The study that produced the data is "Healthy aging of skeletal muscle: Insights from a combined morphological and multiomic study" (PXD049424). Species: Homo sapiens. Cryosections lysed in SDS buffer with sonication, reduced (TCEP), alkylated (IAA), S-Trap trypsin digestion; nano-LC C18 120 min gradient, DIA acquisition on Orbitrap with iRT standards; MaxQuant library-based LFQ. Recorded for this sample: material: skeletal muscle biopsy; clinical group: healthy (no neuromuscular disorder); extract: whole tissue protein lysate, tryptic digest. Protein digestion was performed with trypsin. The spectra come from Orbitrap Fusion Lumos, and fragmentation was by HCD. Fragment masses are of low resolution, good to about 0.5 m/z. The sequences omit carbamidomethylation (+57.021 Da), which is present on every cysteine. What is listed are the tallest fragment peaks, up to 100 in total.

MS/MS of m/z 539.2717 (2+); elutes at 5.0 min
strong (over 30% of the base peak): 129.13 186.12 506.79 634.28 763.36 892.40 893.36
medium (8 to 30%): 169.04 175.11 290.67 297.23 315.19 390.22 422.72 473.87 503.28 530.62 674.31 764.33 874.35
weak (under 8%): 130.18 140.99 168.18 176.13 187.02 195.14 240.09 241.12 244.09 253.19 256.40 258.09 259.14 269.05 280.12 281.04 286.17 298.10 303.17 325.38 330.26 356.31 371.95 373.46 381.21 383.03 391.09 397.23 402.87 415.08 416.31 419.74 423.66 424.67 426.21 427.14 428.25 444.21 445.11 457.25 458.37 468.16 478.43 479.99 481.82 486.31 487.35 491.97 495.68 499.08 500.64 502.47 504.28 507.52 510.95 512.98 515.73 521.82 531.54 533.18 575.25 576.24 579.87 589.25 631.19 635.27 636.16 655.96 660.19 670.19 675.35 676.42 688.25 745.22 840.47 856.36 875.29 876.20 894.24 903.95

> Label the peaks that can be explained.
175.11 -> y1, 303.17 -> y2, 390.22 -> y3, 503.28 -> y4, 634.28 -> y5, 763.36 -> y6, 892.40 -> y7, 186.12 -> b2, 315.19 -> b3, 444.21 -> b4, 575.25 -> b5, 286.17 -> y2-NH3, 486.31 -> y4-NH3, 874.35 -> y7-H2O, 168.18 -> b2-H2O, 169.04 -> b2-NH3, 297.23 -> b3-H2O, 426.21 -> b4-H2O, 391.09 -> y3 isotope, 504.28 -> y4 isotope, 576.24 -> b5 isotope, 635.27 -> y5 isotope, 764.33 -> y6 isotope, 893.36 -> y7 isotope

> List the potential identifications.
#1 GKEEMLSQR | 99%

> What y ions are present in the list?
y1, y2, y3, y4, y5, y6 and y7.